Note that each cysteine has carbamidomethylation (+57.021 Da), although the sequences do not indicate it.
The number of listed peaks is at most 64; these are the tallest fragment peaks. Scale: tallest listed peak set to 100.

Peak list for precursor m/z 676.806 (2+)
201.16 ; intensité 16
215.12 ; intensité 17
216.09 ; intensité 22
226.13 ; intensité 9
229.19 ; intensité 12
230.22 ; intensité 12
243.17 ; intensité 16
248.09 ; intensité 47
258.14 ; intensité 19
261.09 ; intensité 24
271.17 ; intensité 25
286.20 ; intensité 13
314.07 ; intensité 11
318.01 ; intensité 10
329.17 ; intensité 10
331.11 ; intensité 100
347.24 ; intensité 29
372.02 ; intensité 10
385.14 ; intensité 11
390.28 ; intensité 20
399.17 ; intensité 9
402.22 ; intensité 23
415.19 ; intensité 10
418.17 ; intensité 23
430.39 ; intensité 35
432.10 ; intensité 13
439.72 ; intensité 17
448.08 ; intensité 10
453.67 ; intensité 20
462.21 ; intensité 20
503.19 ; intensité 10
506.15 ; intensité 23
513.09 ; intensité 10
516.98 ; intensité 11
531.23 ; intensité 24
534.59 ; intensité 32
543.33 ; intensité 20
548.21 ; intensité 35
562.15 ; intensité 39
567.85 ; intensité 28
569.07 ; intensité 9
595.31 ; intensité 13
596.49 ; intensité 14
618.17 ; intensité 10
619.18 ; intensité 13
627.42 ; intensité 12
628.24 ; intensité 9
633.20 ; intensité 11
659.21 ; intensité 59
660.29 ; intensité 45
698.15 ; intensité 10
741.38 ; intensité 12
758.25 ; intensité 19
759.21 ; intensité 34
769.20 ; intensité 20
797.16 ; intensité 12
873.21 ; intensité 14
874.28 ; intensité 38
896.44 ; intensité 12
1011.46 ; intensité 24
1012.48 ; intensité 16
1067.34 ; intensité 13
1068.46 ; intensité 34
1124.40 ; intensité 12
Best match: VWGHDYFGTDR
P(correct): 99%
Mods: none | Intensity explained: 13% | Bonds covered: 4 of 10 | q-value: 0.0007 | From protein: Transcriptional regulatory protein CssR (cssR, O32192) | Protein positions: 184-194 | Precursor neutral mass: 1351.597 Da | Stretches of unproven order: G3-H4, D5-F7, G8-R11
Peaks accounted for:
201.16 ; intensité 16 (?)
215.12 ; intensité 17 (?)
216.09 ; intensité 22 (?)
226.13 ; intensité 9 (?)
229.19 ; intensité 12 (?)
230.22 ; intensité 12 (?)
243.17 ; intensité 16 (?)
248.09 ; intensité 47 (?)
258.14 ; intensité 19 (a2)
261.09 ; intensité 24 (?)
271.17 ; intensité 25 (?)
286.20 ; intensité 13 (b2)
314.07 ; intensité 11 (?)
318.01 ; intensité 10 (?)
329.17 ; intensité 10 (?)
331.11 ; intensité 100 (?)
347.24 ; intensité 29 (?)
372.02 ; intensité 10 (?)
385.14 ; intensité 11 (?)
390.28 ; intensité 20 (?)
399.17 ; intensité 9 (?)
402.22 ; intensité 23 (?)
415.19 ; intensité 10 (?)
418.17 ; intensité 23 (?)
430.39 ; intensité 35 (?)
432.10 ; intensité 13 (?)
439.72 ; intensité 17 (?)
448.08 ; intensité 10 (y4)
453.67 ; intensité 20 (?)
462.21 ; intensité 20 (b4-H2O)
503.19 ; intensité 10 (?)
506.15 ; intensité 23 (?)
513.09 ; intensité 10 (?)
516.98 ; intensité 11 (?)
531.23 ; intensité 24 (?)
534.59 ; intensité 32 (y9 2+)
543.33 ; intensité 20 (?)
548.21 ; intensité 35 (?)
562.15 ; intensité 39 (?)
567.85 ; intensité 28 (?)
569.07 ; intensité 9 (?)
595.31 ; intensité 13 (y5 or b5)
596.49 ; intensité 14 (?)
618.17 ; intensité 10 (?)
619.18 ; intensité 13 (?)
627.42 ; intensité 12 (y10 2+)
628.24 ; intensité 9 (?)
633.20 ; intensité 11 (?)
659.21 ; intensité 59 (?)
660.29 ; intensité 45 (?)
698.15 ; intensité 10 (?)
741.38 ; intensité 12 (?)
758.25 ; intensité 19 (y6 or b6)
759.21 ; intensité 34 (?)
769.20 ; intensité 20 (?)
797.16 ; intensité 12 (?)
873.21 ; intensité 14 (y7)
874.28 ; intensité 38 (?)
896.44 ; intensité 12 (?)
1011.46 ; intensité 24 (?)
1012.48 ; intensité 16 (?)
1067.34 ; intensité 13 (y9)
1068.46 ; intensité 34 (?)
1124.40 ; intensité 12 (?)

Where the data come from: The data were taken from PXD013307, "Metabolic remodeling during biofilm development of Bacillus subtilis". The origin of the sample is Bacillus subtilis subsp. subtilis NCIB 3610 = ATCC 6051 = DSM 10. Sample conditions: strain: NCIB 3610; material: pellicle biofilm cells; time: 32 h. The proteins underwent trypsin digestion. For these spectra the fragmentation method was HCD. Fragment m/z values are accurate only to about 0.5.